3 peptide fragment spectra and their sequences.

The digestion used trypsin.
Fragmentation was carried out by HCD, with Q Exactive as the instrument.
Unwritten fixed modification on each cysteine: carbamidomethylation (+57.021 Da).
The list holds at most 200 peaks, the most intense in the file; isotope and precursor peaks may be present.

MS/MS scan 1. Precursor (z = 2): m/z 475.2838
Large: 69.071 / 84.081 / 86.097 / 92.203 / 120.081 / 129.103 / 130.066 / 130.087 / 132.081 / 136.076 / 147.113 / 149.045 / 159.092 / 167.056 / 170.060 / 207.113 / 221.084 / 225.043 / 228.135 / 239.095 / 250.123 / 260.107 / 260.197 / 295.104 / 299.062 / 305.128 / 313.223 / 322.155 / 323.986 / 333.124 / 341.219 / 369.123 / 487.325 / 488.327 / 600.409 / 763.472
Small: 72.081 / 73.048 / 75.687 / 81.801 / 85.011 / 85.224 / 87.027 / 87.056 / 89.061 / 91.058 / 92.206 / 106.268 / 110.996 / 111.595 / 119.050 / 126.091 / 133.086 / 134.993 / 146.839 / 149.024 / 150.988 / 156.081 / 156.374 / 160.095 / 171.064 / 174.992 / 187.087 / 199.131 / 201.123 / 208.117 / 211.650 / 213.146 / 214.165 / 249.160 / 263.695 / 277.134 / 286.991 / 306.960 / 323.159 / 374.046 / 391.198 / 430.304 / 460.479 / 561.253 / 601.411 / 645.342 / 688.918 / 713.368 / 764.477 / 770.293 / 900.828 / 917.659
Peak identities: 147.113 y1 +K, 260.197 y2 +L, 430.304 y4 +GL, 487.325 y5 +G, 600.409 y6 +I, 763.472 y7 +Y, 129.103 y1-H2O, 130.087 y1-NH3, 322.155 a2, 228.135 internal-IGG, 341.219 internal-IGGL, 391.198 internal-YIGG, 84.081 imm K-NH3, 86.097 imm L/I, 136.076 imm Y, 159.092 imm W, 160.095 imm W isotope, 323.159 a2 isotope, 488.327 y5 isotope, 601.411 y6 isotope, 764.477 y7 isotope
Call: WYIGGLLK
ID confidence: 0.99
Error: +10.3 ppm
Intensity explained: 43%
Bonds covered: 6 of 7
Residues the ladder does not order: G5-L6

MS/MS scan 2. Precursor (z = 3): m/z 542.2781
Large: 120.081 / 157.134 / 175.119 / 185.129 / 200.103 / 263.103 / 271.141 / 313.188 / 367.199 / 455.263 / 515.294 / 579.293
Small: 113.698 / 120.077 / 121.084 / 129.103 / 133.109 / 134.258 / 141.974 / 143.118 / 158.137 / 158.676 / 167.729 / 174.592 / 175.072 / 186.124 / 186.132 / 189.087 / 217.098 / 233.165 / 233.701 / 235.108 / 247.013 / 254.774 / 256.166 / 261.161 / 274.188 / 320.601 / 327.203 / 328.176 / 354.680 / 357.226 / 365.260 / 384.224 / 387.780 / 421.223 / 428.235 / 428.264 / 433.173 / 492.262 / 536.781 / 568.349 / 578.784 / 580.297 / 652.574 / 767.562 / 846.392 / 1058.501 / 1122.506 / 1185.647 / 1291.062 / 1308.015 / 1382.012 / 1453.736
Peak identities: 175.119 y1 +R, 274.188 y2 +V, 421.223 y3 +M[+15.9949], 492.262 y4 +A, 579.293 y5 +S, 185.129 b2 +AL, 256.166 b3 +A, 384.224 b4 +Q, 455.263 b5 +A, 568.349 b6 +L, 357.226 y3-CH4SO, 428.264 y4-CH4SO, 515.294 y5-CH4SO, 846.392 y8-CH4SO, 367.199 b4-NH3, 157.134 a2, 200.103 internal-AQ, 233.165 internal-LF-CO, 235.108 internal-FD-CO, 261.161 internal-LF, 263.103 internal-FD, 271.141 internal-AQA, 313.188 internal-LAQ, 120.081 imm F, 121.084 imm F isotope, 158.137 a2 isotope, 186.132 b2 isotope, 580.297 y5 isotope
Call: ALAQALFDSESAM[+15.9949]VR
ID confidence: 0.99
Error: +12.2 ppm
Intensity explained: 78%
Bonds covered: 10 of 14
Residues the ladder does not order: A1-L2, F7-E10

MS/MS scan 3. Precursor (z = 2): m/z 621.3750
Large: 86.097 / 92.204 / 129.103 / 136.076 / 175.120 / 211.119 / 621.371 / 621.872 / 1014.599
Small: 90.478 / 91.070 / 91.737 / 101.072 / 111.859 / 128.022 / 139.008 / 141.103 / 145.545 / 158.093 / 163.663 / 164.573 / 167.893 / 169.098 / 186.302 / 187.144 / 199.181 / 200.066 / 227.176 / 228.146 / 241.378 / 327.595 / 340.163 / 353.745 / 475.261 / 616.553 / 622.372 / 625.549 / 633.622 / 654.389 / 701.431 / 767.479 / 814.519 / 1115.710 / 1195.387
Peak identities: 175.120 y1 +R, 475.261 y4 +TQA, 701.431 y6 +LI, 814.519 y7 +L, 1014.599 y9 +AE, 228.146 b2 +AR, 654.389 b6, 767.479 b7 +I, 158.093 y1-NH3, 211.119 b2-NH3, 621.371 parent 2+, 199.181 internal-LL-CO, 227.176 internal-LL, 86.097 imm L/I, 101.072 imm Q, 621.872 parent 2+ isotope, 622.372 parent 2+ 2nd isotope
Call: ARAELLITQAR
ID confidence: 0.99
Error: +8.3 ppm
Intensity explained: 70%
Bonds covered: 6 of 10
Residues the ladder does not order: A1-R2, A3-E4, T8-A10